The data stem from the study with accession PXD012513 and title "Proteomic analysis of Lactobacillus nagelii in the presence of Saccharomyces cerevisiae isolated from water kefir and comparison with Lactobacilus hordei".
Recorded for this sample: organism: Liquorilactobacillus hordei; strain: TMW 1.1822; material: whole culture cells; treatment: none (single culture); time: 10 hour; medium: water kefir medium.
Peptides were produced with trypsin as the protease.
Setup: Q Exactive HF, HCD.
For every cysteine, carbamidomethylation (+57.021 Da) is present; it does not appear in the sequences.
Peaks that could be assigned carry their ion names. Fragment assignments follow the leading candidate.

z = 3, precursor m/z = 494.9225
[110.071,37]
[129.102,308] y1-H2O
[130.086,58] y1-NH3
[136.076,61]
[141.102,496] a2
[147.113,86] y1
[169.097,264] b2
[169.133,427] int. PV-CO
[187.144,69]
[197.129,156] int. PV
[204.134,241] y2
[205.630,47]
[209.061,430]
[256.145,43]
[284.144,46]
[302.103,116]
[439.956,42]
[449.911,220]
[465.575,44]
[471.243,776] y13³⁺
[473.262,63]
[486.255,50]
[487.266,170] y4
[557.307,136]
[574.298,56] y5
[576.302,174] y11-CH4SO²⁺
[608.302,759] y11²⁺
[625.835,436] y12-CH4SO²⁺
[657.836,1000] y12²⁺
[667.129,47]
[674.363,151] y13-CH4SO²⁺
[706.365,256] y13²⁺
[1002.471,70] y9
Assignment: APVGRPSPM[+15.9949]SPWGK, probability 0.99
Molecular formula: C66H103N19O18S
Calculated monoisotopic mass: 1481.7449 Da
Precursor mass error: +0.5 ppm
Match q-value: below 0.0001
Precursor neutral mass: 1481.746 Da
Order not shown by the fragments: G4-R5, P6-M9, P11-W12